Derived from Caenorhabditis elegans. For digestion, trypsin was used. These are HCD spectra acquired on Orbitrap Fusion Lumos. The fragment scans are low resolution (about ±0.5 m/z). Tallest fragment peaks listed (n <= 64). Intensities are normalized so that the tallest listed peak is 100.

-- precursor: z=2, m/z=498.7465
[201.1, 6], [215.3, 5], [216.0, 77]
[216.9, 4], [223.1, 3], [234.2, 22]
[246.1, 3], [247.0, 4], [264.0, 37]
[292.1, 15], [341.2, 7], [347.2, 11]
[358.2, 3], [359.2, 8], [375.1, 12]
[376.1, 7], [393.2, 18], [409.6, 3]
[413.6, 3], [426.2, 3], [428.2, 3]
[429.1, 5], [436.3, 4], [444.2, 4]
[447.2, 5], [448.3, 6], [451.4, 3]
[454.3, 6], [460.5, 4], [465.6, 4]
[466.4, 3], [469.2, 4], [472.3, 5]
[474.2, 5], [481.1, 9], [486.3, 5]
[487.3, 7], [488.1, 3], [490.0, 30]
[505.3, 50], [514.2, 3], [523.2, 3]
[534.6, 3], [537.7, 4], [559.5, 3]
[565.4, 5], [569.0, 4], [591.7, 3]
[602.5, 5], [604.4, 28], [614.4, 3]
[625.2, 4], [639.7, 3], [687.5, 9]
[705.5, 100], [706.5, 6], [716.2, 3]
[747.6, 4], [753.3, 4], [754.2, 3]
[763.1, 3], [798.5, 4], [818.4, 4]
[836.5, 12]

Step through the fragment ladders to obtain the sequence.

Neutral mass 995.478 Da (precursor m/z 498.7465, 2+).

y ladder as read from the C-terminus, with water plus a proton (19.018) as the base:
y2 234.2: +215.2 = possibly K/Q + S, or N + T (order not shown)
y3 347.2: +113.0 = L/I
y4 448.3: +101.1 = T
y5 505.3: +57.0 = G
y6 604.4: +99.1 = V
y7 705.5: +101.1 = T
y8 836.5: +131.0 = M
Beyond the last y ion, up to the whole peptide (MH+): 160.0 = C(+57.02)

With a proton (1.007) as the starting point, the b ladder from the N-terminus reads:
b2 292.1: +291.1 = possibly C(+57.02) + M, or K/Q + Y (order not shown)
b3 393.2: +101.1 = T

Partial sequence: C[Carbamidomethyl]MTVGTL[gap 215.2]. L = Leu or Ile.

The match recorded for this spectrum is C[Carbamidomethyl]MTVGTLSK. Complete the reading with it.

SK accounts for the 215.2 gap (calc. 215.127).
Calculated mass 995.478 Da; observed 995.478 Da.

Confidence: 99%
Fragment ions: 234.2 (y2), 264.0 (a2), 292.1 (b2), 347.2 (y3), 375.1 (b3-18), 393.2 (b3), 448.3 (y4), 474.2 (b4-18), 490.0 (precursor-18^2), 505.3 (y5), 604.4 (y6), 687.5 (y7-18), 705.5 (y7), 706.5 (y7 iso1), 818.4 (y8-18), 836.5 (y8)